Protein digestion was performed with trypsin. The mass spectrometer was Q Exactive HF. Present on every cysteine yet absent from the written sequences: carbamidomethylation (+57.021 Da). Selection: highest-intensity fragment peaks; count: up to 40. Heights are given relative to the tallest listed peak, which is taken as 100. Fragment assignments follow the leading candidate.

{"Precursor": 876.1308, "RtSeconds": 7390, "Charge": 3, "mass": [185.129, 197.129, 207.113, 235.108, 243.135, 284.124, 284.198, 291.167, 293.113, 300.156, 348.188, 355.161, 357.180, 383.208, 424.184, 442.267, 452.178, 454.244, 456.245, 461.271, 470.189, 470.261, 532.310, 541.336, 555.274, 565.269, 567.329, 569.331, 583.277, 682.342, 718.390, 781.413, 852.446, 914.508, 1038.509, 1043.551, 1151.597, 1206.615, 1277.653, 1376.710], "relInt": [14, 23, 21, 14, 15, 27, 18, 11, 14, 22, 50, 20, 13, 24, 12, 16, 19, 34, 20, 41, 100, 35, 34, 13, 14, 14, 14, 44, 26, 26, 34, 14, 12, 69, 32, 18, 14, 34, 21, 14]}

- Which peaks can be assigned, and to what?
  y(3) 291.17, y(4) 348.19, y(5) 461.27, y(6) 532.31, y(7) 718.39, y(9) 914.51, y(10) 1043.55, y(11) 1206.62, y(12) 1277.65, y(13) 1376.71, b(3) 284.20, b(5) 470.26, b(6) 569.33, b(9) 852.45, b(11) 1038.51, b(12) 1151.60, a(5) 442.27, a(6) 541.34, internal AL 185.13, internal VP 197.13, internal AY-CO 207.11, internal AY 235.11, internal LE 243.14, internal PAD 284.12, internal YE 293.11, internal LEG 300.16, internal PADA 355.16, internal PVW 383.21, internal PVWA 454.24, internal PADAD 470.19, internal PVWAI 567.33

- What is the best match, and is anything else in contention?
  {"VALEGVPADADIVVAYEPVWAIGSGK": 0.99}

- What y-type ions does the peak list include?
  y3, y4, y5, y6, y7, y9, y10, y11, y12 and y13.

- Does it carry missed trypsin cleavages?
  Zero missed sites.

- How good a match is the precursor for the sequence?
  A theoretical m/z of 876.1303 puts the error at +0.6 ppm.

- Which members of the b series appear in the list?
  b3, b5, b6, b9, b11 and b12.